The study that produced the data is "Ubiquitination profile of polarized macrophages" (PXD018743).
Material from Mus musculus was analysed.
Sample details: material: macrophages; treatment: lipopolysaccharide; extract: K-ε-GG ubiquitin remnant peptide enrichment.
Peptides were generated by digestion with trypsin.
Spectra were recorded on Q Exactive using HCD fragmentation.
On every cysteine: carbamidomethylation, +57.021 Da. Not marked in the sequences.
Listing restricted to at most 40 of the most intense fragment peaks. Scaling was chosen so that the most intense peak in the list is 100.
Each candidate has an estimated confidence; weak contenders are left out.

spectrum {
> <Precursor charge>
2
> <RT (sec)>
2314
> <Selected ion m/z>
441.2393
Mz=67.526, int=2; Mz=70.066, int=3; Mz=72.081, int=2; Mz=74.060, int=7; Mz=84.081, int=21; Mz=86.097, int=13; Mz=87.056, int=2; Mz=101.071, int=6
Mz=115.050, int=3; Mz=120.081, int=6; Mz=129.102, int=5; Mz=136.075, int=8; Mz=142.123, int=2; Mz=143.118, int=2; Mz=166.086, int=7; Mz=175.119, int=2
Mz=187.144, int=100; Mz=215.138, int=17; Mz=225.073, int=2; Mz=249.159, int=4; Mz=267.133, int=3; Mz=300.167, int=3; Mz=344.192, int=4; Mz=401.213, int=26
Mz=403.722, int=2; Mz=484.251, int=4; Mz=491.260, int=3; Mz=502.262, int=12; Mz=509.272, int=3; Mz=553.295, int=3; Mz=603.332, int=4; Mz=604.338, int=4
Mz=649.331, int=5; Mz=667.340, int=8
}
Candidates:
* TITGK[GG]TF (98%)
Formula: C39H64N10O13; Calculated monoisotopic mass: 880.4654 Da; Mass error: -1.6 ppm; Share of listed intensity explained: 73%; Bond coverage: 4 of 6; Protein match: Actin-related protein 2/3 complex subunit 2 (Arpc2, Q9CVB6); Position in protein: 291-297; Species: Mus musculus; Observed mass: 880.464 Da
Fragment ions:
  74.060 a1
  86.097 L/I immonium
  120.081 F immonium
  166.086 y1
  187.144 a2
  215.138 b2
  267.133 y2
  300.167 int. GK[GG]
  344.192 int. K[GG]T
  401.213 int. TGK[GG]
  491.260 y3-H2O
  502.262 int. TGK[GG]T
  509.272 y3
  649.331 y5-H2O
  667.340 y5